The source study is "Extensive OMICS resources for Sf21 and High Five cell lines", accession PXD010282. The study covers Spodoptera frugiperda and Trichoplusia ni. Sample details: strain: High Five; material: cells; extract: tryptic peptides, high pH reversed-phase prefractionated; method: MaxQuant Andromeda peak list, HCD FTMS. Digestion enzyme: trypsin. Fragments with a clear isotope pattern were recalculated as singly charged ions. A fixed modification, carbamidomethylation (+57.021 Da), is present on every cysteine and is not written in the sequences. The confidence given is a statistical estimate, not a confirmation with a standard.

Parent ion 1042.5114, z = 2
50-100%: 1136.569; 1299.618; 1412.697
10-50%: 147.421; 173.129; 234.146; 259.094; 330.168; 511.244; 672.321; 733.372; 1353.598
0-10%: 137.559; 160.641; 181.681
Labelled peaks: 234.146 y2; 1136.569 y11; 1299.618 y12; 1412.697 y13; 330.168 b3; 672.321 b6; 511.244 y10-H2O++; 173.129 a2; 259.094 internal EE
Peptide call: SIEENVIYPGVQPTTAESK with a sodium ion in place of a proton (+21.982 Da) (unlocalised)
Probability: 40%
Close rivals: none of these - 60%